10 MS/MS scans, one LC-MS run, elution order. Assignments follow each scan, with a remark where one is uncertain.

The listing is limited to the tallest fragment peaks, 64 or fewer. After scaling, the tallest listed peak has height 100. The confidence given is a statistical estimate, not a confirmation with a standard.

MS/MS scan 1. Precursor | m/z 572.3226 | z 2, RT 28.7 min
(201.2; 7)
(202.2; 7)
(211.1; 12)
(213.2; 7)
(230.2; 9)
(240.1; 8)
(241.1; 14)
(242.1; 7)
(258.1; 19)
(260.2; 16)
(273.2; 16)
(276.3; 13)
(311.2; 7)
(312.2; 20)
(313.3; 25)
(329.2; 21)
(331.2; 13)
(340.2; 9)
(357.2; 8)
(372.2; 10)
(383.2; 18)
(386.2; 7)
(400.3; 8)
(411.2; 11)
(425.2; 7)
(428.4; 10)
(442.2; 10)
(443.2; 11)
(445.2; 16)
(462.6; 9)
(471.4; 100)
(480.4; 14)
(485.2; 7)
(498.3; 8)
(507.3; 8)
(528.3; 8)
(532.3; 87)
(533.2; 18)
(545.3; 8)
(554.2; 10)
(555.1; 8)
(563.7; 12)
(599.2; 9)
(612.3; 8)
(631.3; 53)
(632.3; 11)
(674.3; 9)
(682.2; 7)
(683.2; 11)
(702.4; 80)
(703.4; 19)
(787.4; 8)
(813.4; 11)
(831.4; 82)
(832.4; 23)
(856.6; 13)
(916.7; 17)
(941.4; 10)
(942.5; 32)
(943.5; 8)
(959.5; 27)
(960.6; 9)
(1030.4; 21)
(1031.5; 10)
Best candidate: LAQEAVSNALK
Est. probability: 0.99
Labelled peaks: y2 (260.2), b3 or y3-H2O (313.3), y3 (331.2), b4-NH3 (425.2), b4 (442.2), y4 (445.2), y9-H2O++ (471.4), y9++ (480.4), a5 (485.2), y5 (532.3), y5 isotope (533.2), b6 (612.3), y6 (631.3), y6 isotope (632.3), b7-NH3 (682.2), y7 (702.4), y7 isotope (703.4), b8 (813.4), y8 (831.4), y8 isotope (832.4), y9-NH3 (942.5), y9-NH3 isotope (943.5), y9 (959.5), y9 isotope (960.6), y10 (1030.4), y10 isotope (1031.5)

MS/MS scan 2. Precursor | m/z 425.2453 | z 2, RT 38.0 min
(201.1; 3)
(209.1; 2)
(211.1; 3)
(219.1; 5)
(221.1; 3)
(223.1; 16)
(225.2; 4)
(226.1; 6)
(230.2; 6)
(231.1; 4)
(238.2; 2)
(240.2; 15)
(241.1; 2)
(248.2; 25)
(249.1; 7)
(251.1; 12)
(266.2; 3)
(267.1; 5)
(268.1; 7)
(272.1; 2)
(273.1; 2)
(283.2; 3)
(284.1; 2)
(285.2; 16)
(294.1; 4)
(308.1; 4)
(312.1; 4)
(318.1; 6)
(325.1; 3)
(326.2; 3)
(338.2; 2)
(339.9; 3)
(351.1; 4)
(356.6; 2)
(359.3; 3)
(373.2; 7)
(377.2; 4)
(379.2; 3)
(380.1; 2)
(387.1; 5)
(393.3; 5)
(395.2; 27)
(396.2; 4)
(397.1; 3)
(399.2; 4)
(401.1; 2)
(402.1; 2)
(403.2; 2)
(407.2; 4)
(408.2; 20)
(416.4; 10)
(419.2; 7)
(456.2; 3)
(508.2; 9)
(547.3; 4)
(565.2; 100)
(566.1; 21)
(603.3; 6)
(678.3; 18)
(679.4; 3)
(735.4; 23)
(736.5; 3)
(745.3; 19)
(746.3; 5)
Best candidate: NGLGLFTK
Est. probability: 0.99
Labelled peaks: y2 (248.2), b3-H2O (267.1), b3-NH3 (268.1), b3 (285.2), b4-NH3 (325.1), y3 (395.2), y3 isotope (396.2), parent-H2O++ (416.4), y4 (508.2), y5-H2O (547.3), y5 (565.2), y5 isotope (566.1), y6 (678.3), y6 isotope (679.4), y7 (735.4), y7 isotope (736.5)

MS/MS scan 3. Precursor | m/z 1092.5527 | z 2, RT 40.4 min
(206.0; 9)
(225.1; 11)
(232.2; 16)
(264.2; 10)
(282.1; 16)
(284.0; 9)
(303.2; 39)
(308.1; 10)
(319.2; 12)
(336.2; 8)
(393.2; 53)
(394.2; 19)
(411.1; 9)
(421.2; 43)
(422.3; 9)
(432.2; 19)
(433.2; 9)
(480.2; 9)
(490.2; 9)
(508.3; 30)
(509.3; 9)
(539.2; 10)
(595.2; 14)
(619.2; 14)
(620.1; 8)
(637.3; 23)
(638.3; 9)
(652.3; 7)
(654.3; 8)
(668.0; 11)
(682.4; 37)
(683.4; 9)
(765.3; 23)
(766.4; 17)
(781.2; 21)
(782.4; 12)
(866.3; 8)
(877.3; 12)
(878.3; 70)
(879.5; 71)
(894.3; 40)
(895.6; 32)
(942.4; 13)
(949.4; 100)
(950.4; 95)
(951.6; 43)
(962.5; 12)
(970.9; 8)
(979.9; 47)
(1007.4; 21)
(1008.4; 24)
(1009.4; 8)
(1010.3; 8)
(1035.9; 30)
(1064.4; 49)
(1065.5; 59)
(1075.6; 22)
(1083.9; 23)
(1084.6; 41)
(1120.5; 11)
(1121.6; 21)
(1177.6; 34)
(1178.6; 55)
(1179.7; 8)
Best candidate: LIGHSEQELLDAPVSYEAGR
Est. probability: 0.99
Labelled peaks: y2 (232.2), b3 (284.0), y3 (303.2), a4 (393.2), b4 (421.2), b4 isotope (422.3), y4 (432.2), a5 (480.2), b5-H2O (490.2), b5 (508.3), b5 isotope (509.3), y5 (595.2), b6 (637.3), b6 isotope (638.3), b12++ (654.3), y6 (682.4), y6 isotope (683.4), b7 (765.3), y7 (781.2), y7 isotope (782.4), a8 (866.3), y8 (878.3), b8 (894.3), y9 (949.4), y18++ (979.9), b9 (1007.4), y19++ (1035.9), y10 (1064.4), b10 (1120.5), y11 (1177.6)

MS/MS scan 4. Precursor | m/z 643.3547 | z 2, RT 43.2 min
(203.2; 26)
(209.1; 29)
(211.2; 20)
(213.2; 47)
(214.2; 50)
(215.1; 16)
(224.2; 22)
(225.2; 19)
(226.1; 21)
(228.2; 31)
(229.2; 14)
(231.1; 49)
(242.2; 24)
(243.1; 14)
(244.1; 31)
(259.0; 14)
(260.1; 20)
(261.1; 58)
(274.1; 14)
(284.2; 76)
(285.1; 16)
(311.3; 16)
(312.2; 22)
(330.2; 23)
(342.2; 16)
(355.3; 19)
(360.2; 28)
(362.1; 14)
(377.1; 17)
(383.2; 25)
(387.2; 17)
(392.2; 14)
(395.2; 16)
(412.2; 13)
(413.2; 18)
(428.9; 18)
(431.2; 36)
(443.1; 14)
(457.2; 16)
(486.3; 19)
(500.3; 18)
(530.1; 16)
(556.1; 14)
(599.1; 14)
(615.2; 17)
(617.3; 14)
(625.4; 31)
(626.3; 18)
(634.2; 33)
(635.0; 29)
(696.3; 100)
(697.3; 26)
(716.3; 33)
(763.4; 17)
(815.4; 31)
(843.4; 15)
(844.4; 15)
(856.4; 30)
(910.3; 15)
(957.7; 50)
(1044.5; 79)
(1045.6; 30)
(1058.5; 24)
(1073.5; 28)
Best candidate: LNNEVDDLLIK
Est. probability: 0.90
Labelled peaks: b2 (228.2), y2-H2O (242.2), y2 (260.1), b3 (342.2), y3-H2O (355.3), a4 (443.1), y4 (486.3), parent-H2O++ (634.2), y6 (716.3), y7 (815.4), y9 (1058.5)

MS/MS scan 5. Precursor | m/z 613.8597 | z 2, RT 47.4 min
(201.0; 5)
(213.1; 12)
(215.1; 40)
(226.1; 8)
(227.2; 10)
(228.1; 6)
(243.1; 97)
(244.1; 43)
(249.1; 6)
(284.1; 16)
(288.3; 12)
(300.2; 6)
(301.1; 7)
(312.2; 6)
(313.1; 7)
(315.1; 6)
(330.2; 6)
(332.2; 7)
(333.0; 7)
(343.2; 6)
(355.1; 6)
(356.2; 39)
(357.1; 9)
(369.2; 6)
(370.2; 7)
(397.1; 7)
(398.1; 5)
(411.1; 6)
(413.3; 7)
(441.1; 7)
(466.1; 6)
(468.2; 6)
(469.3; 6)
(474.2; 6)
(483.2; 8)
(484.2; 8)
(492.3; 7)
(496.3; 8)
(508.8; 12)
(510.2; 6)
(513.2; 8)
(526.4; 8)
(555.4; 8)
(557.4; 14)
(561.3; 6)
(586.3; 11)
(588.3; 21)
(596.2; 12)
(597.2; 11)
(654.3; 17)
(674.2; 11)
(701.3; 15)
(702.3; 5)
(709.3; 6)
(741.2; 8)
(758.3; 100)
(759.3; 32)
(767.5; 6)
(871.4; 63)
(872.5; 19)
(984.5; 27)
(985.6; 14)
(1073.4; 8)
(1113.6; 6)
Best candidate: LEIIGLNGEIR
Est. probability: 0.99
Labelled peaks: a2 (215.1), b2 (243.1), y2 (288.3), b3 (356.2), b3 isotope (357.1), a4 (441.1), y4 (474.2), b5 (526.4), y10++ (557.4), y5 (588.3), y6 (701.3), y6 isotope (702.3), y7-NH3 (741.2), y7 (758.3), y7 isotope (759.3), y8 (871.4), y8 isotope (872.5), y9 (984.5), y9 isotope (985.6), y10 (1113.6)

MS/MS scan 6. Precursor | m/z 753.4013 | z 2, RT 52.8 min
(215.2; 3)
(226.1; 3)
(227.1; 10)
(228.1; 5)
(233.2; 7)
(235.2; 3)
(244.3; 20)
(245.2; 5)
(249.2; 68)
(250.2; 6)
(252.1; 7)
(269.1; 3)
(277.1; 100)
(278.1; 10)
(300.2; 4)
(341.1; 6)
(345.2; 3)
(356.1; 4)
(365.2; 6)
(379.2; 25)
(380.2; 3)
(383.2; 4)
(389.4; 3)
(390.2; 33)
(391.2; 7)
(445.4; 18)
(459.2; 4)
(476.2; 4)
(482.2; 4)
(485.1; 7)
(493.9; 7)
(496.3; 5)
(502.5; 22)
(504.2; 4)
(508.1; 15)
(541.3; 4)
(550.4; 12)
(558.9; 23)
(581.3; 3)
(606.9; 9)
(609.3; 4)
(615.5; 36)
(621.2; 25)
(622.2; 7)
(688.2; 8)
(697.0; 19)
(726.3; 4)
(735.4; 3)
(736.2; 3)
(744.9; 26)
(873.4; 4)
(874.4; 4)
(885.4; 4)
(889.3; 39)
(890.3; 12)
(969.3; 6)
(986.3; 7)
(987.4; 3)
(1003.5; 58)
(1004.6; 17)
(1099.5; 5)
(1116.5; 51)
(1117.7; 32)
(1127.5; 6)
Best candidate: LYILNHMLEGFR
Est. probability: 0.99
Labelled peaks: a2 (249.2), b2 (277.1), y3 (379.2), y3 isotope (380.2), b3 (390.2), b3 isotope (391.2), y7++ (445.4), y8++ (502.5), y4 (508.1), y9++ (558.9), y10++ (615.5), y5 (621.2), y5 isotope (622.2), y11++ (697.0), y6-NH3 (735.4), b7 (885.4), y7 (889.3), y7 isotope (890.3), y8-NH3 (986.3), y8-NH3 isotope (987.4), y8 (1003.5), y8 isotope (1004.6), y9 (1116.5), y9 isotope (1117.7), b9 (1127.5)

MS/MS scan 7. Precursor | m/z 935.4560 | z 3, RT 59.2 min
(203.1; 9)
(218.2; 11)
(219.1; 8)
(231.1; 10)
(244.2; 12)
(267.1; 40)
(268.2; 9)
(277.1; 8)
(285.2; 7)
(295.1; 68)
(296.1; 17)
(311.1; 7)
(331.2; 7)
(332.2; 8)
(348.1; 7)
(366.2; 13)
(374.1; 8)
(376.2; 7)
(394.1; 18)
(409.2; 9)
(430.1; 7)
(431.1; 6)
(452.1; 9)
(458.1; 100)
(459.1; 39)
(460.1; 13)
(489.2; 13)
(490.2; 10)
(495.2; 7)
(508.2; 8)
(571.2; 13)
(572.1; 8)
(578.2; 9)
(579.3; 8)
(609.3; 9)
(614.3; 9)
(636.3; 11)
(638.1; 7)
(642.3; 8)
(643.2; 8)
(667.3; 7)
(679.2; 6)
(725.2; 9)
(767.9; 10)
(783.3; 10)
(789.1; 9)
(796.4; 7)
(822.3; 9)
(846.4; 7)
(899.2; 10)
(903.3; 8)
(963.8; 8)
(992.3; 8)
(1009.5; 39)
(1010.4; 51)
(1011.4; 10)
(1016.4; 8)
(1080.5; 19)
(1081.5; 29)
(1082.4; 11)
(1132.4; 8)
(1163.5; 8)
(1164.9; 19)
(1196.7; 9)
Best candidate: VPVLVAENPMDC[+57.0215]VAIGTGVM[+15.9949]LDNMDK
Est. probability: 0.30
Other contenders: VPVLVAENPMDC[+57.0215]VAIGTGVMLDNM[+15.9949]DK, 0.25
Positional isomers that this scan does not fully resolve.
Labelled peaks, assuming the first: y2-H2O (244.2), y3-NH3 (376.2), b4 (409.2), y4-H2O (489.2), b5 (508.2), b8 (822.3), y18++ (992.3), y11 (1196.7)

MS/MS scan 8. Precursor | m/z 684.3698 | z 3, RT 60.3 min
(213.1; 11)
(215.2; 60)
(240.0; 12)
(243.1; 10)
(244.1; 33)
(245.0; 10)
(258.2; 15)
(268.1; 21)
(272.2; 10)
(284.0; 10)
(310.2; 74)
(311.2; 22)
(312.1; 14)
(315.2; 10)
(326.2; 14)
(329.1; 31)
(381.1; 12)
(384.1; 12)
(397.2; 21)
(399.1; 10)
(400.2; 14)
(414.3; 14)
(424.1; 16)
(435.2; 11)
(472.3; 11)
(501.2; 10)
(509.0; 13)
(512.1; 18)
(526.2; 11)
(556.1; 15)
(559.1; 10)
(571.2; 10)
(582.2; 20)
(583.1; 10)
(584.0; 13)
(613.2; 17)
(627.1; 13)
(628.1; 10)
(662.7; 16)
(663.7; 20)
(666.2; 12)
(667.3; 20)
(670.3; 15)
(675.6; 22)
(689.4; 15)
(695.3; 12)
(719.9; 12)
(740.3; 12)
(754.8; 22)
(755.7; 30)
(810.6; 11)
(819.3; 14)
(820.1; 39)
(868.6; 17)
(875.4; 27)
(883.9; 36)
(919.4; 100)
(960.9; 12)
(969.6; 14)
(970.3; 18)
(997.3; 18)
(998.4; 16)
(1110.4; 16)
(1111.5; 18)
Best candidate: LTAQEALTLIEKLDSDYK
Est. probability: 0.99
Labelled peaks: b2 (215.2), a3 (258.2), b3-H2O (268.1), y2 (310.2), b4-NH3 (397.2), b4 (414.3), y4 (512.1), b5-NH3 (526.2), y9++ (556.1), y16+++ (613.2), y5 (627.1), y11++ (662.7), y6 (740.3), y13++ (754.8), y14++ (819.3), y15++ (883.9), y16++ (919.4), y17++ (969.6), y8 (997.3), y9 (1110.4)

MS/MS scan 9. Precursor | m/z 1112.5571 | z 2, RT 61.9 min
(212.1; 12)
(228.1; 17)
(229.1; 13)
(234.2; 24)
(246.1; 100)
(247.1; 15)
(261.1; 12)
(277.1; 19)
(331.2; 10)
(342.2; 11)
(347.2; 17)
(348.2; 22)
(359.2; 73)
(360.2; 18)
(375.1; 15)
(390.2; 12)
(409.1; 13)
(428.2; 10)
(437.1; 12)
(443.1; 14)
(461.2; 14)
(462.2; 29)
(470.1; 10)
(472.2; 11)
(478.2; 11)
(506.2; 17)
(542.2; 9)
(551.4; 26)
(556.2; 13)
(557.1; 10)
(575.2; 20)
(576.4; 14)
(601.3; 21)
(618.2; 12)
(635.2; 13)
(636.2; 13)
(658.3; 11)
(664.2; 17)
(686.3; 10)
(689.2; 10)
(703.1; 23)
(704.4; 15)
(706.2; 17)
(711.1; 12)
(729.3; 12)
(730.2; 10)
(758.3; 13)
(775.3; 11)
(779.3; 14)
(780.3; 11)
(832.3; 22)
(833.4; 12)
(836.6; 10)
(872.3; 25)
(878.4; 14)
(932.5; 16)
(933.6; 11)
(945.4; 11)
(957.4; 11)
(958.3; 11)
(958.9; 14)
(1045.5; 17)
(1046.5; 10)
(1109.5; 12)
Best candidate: MNIFEASQPNFLEQLDLSK
Est. probability: 0.99
Labelled peaks: b2-H2O (228.1), y2 (234.2), b2 (246.1), a3 (331.2), b3-NH3 (342.2), y3 (347.2), b3 (359.2), b3 isotope (360.2), y4 (462.2), a4 (478.2), b4 (506.2), y5 (575.2), b5-NH3 (618.2), b5 (635.2), y6-NH3 (686.3), b6-NH3 (689.2), b6 (706.2), b7-H2O (775.3), y7 (832.3), y7 isotope (833.4), y8 (945.4)

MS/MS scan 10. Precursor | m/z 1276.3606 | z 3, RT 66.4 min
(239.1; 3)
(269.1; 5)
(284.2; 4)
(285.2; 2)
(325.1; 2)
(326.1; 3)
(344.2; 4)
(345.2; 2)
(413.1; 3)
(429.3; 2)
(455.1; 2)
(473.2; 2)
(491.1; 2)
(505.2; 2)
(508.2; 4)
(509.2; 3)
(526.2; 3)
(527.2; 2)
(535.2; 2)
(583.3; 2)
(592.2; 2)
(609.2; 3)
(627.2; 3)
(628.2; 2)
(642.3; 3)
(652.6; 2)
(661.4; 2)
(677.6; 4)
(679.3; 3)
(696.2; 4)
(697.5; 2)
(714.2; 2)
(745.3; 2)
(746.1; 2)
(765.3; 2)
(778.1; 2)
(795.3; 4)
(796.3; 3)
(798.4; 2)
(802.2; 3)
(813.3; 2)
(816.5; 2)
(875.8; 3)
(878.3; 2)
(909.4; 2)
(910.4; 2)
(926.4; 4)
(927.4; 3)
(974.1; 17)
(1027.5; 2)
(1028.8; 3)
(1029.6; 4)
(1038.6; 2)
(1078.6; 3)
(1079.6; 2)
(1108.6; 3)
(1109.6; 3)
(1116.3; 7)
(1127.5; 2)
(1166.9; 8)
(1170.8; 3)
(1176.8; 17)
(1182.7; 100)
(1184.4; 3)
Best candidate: GLLPGNGSLTSVLTVSTGVQPVFIGKPESIIMEQAMR
Est. probability: 0.90
Labelled peaks: b3 (284.2), y4 (505.2), b7 (609.2), b8-NH3 (679.3), b8 (696.2), y6 (765.3)

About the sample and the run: In terms of species, the sample is from Bacillus subtilis subsp. subtilis NCIB 3610 = ATCC 6051 = DSM 10. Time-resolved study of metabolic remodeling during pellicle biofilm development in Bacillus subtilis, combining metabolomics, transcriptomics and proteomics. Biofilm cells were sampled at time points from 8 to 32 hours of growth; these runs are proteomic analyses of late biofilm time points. Sample conditions: strain: NCIB 3610; material: pellicle biofilm cells; time: 32 h. enzyme=trypsin. The technique used to fragment the peptides was HCD. The fragment scans are low resolution (about ±0.5 m/z).